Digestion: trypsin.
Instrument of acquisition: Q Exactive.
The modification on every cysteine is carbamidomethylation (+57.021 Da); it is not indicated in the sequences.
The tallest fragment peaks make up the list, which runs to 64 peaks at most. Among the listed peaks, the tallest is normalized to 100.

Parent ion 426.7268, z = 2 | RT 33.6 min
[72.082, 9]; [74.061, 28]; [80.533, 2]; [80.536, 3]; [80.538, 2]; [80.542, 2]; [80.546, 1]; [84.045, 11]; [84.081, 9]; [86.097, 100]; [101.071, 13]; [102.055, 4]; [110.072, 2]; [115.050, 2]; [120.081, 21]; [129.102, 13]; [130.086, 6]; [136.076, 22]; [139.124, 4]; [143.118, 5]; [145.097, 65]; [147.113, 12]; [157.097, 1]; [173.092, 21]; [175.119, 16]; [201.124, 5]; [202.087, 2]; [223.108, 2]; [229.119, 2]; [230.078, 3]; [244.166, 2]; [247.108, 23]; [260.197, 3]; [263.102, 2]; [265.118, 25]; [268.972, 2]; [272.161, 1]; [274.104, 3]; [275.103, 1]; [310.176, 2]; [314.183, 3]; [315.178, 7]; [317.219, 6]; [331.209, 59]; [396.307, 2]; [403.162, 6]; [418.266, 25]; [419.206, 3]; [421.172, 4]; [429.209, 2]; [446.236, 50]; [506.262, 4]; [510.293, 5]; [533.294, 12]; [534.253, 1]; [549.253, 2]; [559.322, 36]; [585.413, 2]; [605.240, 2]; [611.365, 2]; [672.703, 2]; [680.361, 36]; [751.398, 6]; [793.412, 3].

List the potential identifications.
TAFDTGIK
How sure: high, 99%
Other contenders: none close

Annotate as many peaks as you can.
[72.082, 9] unknown; [74.061, 28] a1+; [80.533, 2] unknown; [80.536, 3] unknown; [80.538, 2] unknown; [80.542, 2] unknown; [80.546, 1] unknown; [84.045, 11] unknown; [84.081, 9] K-NH3 immonium; [86.097, 100] L/I immonium; [101.071, 13] unknown; [102.055, 4] unknown; [110.072, 2] unknown; [115.050, 2] unknown; [120.081, 21] F immonium; [129.102, 13] y1-H2O+; [130.086, 6] y1-NH3+; [136.076, 22] unknown; [139.124, 4] unknown; [143.118, 5] unknown; [145.097, 65] a2+; [147.113, 12] y1+; [157.097, 1] unknown; [173.092, 21] b2+; [175.119, 16] unknown; [201.124, 5] y4-NH3++; [202.087, 2] unknown; [223.108, 2] unknown; [229.119, 2] unknown; [230.078, 3] unknown; [244.166, 2] unknown; [247.108, 23] unknown; [260.197, 3] y2+; [263.102, 2] int(FD); [265.118, 25] unknown; [268.972, 2] unknown; [272.161, 1] int(TGI); [274.104, 3] int(DTG); [275.103, 1] unknown; [310.176, 2] unknown; [314.183, 3] unknown; [315.178, 7] unknown; [317.219, 6] y3+; [331.209, 59] unknown; [396.307, 2] unknown; [403.162, 6] unknown; [418.266, 25] y4+; [419.206, 3] unknown; [421.172, 4] int(FDTG); [429.209, 2] unknown; [446.236, 50] unknown; [506.262, 4] unknown; [510.293, 5] unknown; [533.294, 12] y5+; [534.253, 1] unknown; [549.253, 2] unknown; [559.322, 36] unknown; [585.413, 2] unknown; [605.240, 2] unknown; [611.365, 2] unknown; [672.703, 2] unknown; [680.361, 36] y6+; [751.398, 6] y7+; [793.412, 3] unknown.

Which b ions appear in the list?
b2.